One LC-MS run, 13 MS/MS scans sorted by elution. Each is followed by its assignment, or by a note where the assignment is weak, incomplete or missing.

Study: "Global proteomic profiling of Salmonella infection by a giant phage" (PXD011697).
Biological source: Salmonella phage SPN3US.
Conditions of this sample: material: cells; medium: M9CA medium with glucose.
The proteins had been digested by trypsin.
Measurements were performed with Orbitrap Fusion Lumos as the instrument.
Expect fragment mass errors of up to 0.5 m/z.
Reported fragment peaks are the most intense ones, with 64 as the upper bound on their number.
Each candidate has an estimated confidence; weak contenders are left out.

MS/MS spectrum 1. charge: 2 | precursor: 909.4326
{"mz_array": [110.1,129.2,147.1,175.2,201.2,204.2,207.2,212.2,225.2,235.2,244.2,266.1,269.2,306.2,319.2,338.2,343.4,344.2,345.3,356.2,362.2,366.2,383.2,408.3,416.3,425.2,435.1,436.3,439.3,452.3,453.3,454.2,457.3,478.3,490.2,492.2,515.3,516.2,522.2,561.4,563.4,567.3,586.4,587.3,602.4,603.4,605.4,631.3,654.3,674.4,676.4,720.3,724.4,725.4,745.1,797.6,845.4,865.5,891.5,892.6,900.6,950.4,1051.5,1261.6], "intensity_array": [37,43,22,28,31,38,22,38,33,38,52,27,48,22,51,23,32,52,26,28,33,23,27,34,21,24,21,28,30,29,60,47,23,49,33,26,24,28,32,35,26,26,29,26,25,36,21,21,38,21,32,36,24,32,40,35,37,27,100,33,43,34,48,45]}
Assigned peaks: 147.1 y1, 204.2 y2, 319.2 y3, 720.3 y7, 950.4 y9, 1051.5 y10, 1261.6 y12, 631.3 y12++, 212.2 b2, 269.2 b3, 383.2 b4, 654.3 b7, 129.2 y1-H2O, 366.2 b4-NH3, 452.3 b5-H2O, 900.6 precursor-H2O++
ID: NPGNSSPITSE[Methyl]SNSIDGK
Probability correct: 0.85
Could also be: none of these [0.15]

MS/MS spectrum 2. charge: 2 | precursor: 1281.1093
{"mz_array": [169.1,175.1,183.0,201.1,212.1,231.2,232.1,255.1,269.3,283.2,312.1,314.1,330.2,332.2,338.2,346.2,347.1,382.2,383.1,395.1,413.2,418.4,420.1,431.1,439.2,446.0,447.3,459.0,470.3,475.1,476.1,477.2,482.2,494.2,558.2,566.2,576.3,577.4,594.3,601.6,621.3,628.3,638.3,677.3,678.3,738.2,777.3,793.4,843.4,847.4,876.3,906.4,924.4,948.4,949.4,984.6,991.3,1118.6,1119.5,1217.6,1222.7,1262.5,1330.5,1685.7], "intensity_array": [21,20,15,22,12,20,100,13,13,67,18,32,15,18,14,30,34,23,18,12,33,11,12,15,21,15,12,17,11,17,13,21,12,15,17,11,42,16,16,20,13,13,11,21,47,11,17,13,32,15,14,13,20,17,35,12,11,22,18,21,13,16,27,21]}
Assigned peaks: 175.1 y1, 232.1 y2, 347.1 y3, 678.3 y6, 777.3 y7, 949.4 y9, 1119.5 y11, 1330.5 y13, 1685.7 y17, 843.4 y17++, 984.6 y20++, 201.1 b2, 330.2 b3, 431.1 b4, 594.3 b5, 876.3 b8, 1222.7 y24-H2O++, 183.0 b2-H2O, 312.1 b3-H2O, 413.2 b4-H2O, 576.3 b5-H2O, 566.2 a5
ID: VTETYPANPNGSPNGITAVTTEN[Deamidated]GR
Probability correct: 0.95
Could also be: -

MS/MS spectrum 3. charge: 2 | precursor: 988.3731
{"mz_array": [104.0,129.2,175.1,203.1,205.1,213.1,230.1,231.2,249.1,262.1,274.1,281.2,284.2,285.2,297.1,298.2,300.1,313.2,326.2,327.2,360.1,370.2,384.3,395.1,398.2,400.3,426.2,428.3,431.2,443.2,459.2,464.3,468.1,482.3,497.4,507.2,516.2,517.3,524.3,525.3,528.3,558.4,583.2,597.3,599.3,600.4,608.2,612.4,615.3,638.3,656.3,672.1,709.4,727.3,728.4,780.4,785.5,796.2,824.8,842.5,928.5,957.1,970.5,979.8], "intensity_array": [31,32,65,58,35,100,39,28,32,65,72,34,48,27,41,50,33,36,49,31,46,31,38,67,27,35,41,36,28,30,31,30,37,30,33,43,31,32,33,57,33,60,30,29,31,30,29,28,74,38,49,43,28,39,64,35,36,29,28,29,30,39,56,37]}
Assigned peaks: 281.2 y2, 395.1 y4, 615.3 y6, 672.1 y7, 203.1 b2, 274.1 b3, 599.3 b6, 656.3 b7, 727.3 b8, 597.3 y6-H2O, 468.1 b5-H2O, 638.3 b7-H2O, 709.4 b8-H2O, 780.4 b9-H2O, 175.1 a2, 979.8 precursor-H2O++, 104.0 imm. M
ID: SDAPDLGAAGGM[Oxidation]GGMGGM[Dioxidation]GGMM
Probability correct: 0.25
Could also be: SDAPDLGAAGGMGGM[Oxidation]GGM[Dioxidation]GGMM [0.05]; none of these [0.70]

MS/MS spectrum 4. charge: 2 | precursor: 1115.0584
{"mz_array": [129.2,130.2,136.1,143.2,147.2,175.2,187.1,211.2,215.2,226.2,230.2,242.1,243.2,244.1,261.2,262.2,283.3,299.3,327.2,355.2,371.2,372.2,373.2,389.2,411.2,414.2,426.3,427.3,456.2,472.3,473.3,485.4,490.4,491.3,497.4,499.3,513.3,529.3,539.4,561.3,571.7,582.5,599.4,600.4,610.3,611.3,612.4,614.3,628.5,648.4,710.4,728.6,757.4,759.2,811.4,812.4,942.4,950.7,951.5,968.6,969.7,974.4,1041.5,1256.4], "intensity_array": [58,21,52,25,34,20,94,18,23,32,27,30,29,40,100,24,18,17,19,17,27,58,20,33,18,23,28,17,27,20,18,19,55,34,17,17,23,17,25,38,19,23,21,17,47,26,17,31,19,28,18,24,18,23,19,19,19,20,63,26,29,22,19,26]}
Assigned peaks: nothing assigned
ID: unknown

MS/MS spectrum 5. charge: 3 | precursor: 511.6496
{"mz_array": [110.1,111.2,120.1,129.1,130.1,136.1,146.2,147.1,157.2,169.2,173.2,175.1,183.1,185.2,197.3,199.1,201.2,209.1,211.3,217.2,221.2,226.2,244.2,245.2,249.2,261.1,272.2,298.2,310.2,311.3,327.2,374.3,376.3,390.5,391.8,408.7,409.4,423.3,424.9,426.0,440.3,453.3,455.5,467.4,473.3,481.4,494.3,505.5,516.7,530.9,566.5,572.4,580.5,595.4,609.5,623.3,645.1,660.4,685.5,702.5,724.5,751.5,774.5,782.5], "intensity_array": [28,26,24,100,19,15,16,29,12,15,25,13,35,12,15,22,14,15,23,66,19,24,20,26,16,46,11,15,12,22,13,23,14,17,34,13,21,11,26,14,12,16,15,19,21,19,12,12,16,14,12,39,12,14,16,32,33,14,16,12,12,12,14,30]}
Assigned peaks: 147.1 y1, 261.1 y2, 374.3 y3, 473.3 y4, 572.4 y5, 685.5 y6, 782.5 y7, 391.8 y7++, 609.5 y11++, 645.1 y12++, 245.2 b2, 453.3 b4, 623.3 b6, 376.3 b7++, 424.9 b8++, 481.4 b9++, 530.9 b10++, 580.5 b11++, 129.1 y1-H2O, 298.2 b3-H2O, 217.2 a2, 595.4 a6, 110.1 imm. H, 120.1 imm. F
ID: [Delta:H(2)C(2)]-AFAHGLKPIVVINK
Probability correct: 0.75
Could also be: none of these [0.25]

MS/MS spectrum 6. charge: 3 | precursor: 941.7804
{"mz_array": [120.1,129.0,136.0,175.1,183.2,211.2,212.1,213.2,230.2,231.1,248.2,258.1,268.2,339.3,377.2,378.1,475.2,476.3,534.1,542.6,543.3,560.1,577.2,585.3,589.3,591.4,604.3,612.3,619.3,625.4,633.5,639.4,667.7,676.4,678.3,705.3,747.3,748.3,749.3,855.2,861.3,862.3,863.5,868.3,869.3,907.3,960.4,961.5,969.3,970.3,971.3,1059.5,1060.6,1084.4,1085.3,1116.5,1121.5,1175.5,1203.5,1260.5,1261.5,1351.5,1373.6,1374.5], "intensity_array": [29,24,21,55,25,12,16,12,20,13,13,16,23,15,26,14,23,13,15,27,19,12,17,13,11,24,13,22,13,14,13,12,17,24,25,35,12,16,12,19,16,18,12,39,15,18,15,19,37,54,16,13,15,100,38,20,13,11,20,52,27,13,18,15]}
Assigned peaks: 175.1 y1, 475.2 y3, 604.3 y4, 705.3 y5, 868.3 y6, 969.3 y7, 1116.5 y8, 1203.5 y9, 1260.5 y10, 1373.6 y11, 612.3 b4, 855.2 b6, 970.3 b7, 1084.4 b8, 591.4 b9++, 1351.5 b11, 676.4 b11++, 1175.5 b20++, 120.1 imm. F, 136.0 imm. Y, 869.3 y6 isotope, 971.3 b7 isotope, 1085.3 b8 isotope, 1261.5 y10 isotope, 1374.5 y11 isotope
ID: YRYEQDDNPLGVIGSFTYTEK[Carbamidomethyl]DR
Probability correct: 0.70
Could also be: none of these [0.30]

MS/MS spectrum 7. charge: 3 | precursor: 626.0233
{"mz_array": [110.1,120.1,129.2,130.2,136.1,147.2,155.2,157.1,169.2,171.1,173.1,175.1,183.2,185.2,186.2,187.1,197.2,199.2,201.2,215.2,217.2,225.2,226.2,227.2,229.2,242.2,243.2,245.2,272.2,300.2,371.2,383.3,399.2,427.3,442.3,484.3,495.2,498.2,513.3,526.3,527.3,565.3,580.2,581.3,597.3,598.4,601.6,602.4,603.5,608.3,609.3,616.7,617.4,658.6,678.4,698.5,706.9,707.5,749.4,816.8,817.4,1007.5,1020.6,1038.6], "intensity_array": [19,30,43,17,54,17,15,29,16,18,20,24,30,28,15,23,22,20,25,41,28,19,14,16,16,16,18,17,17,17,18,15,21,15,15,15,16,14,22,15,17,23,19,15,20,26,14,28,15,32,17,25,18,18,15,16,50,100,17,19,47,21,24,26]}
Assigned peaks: 175.1 y1, 371.2 y3, 484.3 y4, 1038.6 y10, 201.2 b2, 498.2 b5, 157.1 y1-H2O, 183.2 b2-H2O, 173.1 a2, 272.2 y2 or b3, 597.3 b6 or y5
ID: VTAED[Dehydrated]VLKPGTADILVPR
Probability correct: 0.45
Could also be: VTAE[Dehydrated]DVLKPGTADILVPR [0.15]; VTAEDVLKPGTAD[Dehydrated]ILVPR [0.10]; VT[Dehydrated]AEDVLKPGTADILVPR [0.10]; none of these [0.20]

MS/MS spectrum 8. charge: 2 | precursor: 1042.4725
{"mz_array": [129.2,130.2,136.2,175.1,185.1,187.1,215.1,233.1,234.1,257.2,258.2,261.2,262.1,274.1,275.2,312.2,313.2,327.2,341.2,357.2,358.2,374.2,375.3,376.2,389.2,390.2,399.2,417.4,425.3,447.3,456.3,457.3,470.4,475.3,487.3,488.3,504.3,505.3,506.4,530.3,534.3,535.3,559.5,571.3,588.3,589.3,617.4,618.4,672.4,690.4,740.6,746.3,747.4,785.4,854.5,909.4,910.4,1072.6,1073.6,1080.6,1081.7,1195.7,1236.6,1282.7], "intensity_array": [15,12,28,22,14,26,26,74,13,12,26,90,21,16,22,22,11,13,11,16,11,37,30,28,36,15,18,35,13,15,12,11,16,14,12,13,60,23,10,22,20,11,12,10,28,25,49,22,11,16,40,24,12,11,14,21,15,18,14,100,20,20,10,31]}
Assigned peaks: 275.2 y2, 390.2 y3, 504.3 y4, 617.4 y5, 746.3 y6, 909.4 y7, 1072.6 y8, 215.1 b2, 312.2 b3, 475.3 b4, 588.3 b5, 257.2 y2-H2O, 258.2 y2-NH3, 487.3 y4-NH3, 187.1 a2, 447.3 a4, 136.2 imm. Y, 505.3 y4 isotope, 747.4 y6 isotope, 910.4 y7 isotope, 1073.6 y8 isotope
ID: VDPYLC[Carbamidomethyl]TYYYEINN[Deamidated]QK
Probability correct: 0.55
Could also be: VDPYLC[Carbamidomethyl]TYYYEIN[Deamidated]NQK [0.40]

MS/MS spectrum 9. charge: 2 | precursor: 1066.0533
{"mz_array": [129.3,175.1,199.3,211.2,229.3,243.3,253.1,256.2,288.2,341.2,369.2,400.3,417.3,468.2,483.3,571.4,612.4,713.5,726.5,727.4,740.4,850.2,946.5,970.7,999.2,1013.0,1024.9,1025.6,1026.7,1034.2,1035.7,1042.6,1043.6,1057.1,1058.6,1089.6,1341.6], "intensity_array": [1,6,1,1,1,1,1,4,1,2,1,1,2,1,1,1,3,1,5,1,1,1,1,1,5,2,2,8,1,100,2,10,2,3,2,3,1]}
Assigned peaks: 175.1 y1, 417.3 y3, 1089.6 y10, 256.2 b3, 612.4 b6, 1042.6 b9, 1025.6 b9-NH3, 341.2 a4, 1057.1 precursor-H2O++, 1026.7 b9-NH3 isotope, 1043.6 b9 isotope
ID: AALISRPW[Dioxidation]DLGNVAAM[Oxidation]LER
Probability correct: 0.40
Could also be: none of these [0.60]

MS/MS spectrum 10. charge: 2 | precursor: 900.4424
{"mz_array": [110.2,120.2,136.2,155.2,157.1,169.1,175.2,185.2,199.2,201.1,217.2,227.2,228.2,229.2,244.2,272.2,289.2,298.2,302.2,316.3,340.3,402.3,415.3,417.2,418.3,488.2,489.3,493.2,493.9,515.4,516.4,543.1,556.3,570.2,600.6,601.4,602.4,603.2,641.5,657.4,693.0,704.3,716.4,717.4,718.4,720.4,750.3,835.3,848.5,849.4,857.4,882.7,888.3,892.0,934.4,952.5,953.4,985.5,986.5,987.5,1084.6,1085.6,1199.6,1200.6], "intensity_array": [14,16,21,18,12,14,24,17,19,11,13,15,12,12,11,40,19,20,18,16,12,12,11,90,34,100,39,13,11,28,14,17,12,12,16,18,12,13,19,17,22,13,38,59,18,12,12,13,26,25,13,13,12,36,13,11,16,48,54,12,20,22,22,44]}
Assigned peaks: 175.2 y1, 289.2 y3, 402.3 y4, 515.4 y5, 717.4 y7, 848.5 y8, 985.5 y9, 1084.6 y10, 543.1 y10++, 1199.6 y11, 600.6 y11++, 155.2 b2, 302.2 b3, 417.2 b4, 488.2 b5, 601.4 b6, 716.4 b7, 952.5 b9, 157.1 y1-H2O, 272.2 y3-NH3, 934.4 b9-H2O, 110.2 imm. H, 120.2 imm. F, 418.3 b4 isotope, 489.3 b5 isotope, 718.4 y7 isotope
ID: [Delta:H(2)C(2)]-AGFDAIDVHMSDLLGGR
Probability correct: 0.90
Could also be: -

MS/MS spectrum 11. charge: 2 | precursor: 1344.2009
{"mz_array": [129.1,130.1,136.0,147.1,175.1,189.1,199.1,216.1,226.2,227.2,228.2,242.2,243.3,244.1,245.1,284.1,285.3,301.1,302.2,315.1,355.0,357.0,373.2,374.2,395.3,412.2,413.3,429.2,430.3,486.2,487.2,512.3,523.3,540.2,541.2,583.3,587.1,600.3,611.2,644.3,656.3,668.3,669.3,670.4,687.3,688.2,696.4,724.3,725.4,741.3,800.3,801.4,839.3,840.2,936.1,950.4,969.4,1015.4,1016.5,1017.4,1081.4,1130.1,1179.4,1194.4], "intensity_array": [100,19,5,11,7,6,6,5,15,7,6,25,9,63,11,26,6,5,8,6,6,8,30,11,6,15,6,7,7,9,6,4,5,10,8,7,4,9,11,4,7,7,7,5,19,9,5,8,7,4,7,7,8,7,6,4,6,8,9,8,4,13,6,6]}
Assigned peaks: nothing assigned
ID: unassigned

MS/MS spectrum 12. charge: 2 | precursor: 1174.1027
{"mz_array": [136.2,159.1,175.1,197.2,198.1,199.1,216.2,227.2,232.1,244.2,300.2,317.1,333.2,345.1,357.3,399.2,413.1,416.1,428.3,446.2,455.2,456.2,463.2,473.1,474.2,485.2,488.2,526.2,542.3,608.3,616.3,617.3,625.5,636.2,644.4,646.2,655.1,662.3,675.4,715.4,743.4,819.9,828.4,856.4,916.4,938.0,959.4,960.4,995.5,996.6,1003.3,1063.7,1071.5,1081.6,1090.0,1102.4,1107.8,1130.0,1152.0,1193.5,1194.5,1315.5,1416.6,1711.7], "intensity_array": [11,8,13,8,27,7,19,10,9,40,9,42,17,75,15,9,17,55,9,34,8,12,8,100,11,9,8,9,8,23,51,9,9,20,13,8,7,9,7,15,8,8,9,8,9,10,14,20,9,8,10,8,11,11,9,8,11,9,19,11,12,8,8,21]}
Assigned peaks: 175.1 y1, 232.1 y2, 333.2 y3, 446.2 y4, 616.3 y6, 715.4 y7, 828.4 y8, 1071.5 y10, 1315.5 y12, 1416.6 y13, 856.4 y16++, 938.0 y17++, 198.1 b2, 345.1 b3, 416.1 b4, 473.1 b5, 636.2 b6, 428.3 y4-H2O, 542.3 y5-NH3, 399.2 b4-NH3, 455.2 b5-H2O, 456.2 b5-NH3, 317.1 a3, 608.3 a6, 136.2 imm. Y, 474.2 b5 isotope, 617.3 y6 isotope
ID: [Delta:H(2)C(2)]-NGFAGYPVVTEDNELVGIITGR
Probability correct: 0.90
Could also be: -

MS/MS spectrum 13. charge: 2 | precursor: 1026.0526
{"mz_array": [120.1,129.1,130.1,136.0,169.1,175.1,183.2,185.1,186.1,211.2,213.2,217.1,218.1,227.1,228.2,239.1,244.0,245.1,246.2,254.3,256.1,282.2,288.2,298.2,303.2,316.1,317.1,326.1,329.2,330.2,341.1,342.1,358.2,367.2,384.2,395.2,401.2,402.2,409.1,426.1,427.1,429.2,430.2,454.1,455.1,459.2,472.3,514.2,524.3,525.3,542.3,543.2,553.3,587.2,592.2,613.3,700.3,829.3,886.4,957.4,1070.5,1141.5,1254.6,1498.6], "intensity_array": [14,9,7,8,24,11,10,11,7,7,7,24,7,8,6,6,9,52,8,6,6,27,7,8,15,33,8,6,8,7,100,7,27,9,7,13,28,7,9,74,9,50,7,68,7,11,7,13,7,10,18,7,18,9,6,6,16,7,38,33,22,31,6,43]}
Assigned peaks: nothing assigned
ID: no confident match